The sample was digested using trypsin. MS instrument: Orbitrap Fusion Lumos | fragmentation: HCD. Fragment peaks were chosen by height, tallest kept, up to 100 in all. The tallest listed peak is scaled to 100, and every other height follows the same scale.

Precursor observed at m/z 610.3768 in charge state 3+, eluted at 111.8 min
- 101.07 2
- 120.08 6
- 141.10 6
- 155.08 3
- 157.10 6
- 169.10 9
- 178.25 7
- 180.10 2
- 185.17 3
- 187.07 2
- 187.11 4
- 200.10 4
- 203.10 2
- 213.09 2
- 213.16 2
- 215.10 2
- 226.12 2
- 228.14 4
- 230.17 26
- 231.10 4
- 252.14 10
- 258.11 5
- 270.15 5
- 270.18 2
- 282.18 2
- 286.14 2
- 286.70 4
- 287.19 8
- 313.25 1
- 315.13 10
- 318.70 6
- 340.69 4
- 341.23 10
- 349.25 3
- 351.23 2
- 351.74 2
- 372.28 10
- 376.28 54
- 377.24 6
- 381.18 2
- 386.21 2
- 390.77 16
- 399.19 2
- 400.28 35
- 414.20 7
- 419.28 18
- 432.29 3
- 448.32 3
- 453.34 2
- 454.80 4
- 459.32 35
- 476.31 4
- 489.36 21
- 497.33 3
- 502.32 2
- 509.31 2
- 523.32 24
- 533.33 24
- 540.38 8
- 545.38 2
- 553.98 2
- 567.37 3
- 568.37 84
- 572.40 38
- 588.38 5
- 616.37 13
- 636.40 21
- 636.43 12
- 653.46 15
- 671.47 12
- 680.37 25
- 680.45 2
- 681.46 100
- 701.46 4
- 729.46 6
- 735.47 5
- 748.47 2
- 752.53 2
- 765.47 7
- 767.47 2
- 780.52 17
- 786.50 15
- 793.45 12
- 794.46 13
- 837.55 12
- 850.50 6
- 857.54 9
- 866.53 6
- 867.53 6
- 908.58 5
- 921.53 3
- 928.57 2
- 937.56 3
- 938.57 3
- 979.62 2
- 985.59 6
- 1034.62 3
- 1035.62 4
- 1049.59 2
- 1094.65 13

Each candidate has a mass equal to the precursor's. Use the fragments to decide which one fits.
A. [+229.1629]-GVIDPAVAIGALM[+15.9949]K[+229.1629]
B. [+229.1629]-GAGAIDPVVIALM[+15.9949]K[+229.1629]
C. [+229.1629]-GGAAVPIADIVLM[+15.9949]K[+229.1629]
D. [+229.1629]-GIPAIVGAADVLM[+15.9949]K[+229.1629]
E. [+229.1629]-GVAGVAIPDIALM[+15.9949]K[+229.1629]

D, which is [+229.1629]-GIPAIVGAADVLM[+15.9949]K[+229.1629].

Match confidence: almost certain, 99%
Assignments: 141.10: int PA-CO, 157.10: int VG, 169.10: int PA, 185.17: int IV-CO, 187.07: int AD, 187.11: int DV-CO, 200.10: int GAA, 213.16: int IV, 215.10: int DV, 228.14: int VGA, 230.17: intact tag, 258.11: int AAD, 270.18: int IVG, 282.18: int IPA, 286.14: int ADV, 286.70: y3-CH4SO++, 287.19: b1, 315.13: int GAAD, 318.70: y3++, 372.28: a2, 376.28: y1, 400.28: b2, 459.32: y2-CH4SO, 497.33: b3, 509.31: int PAIVGA, 523.32: y2, 540.38: a4, 568.37: b4, 572.40: y3-CH4SO, 636.40: y3, 653.46: a5, 671.47: y4-CH4SO, 681.46: b5, 735.47: y4, 752.53: a6, 780.52: b6, 786.50: y5-CH4SO, 837.55: b7, 850.50: y5, 857.54: y6-CH4SO, 908.58: b8, 921.53: y6, 928.57: y7-CH4SO, 979.62: b9, 985.59: y8-CH4SO, 1049.59: y8, 1094.65: b10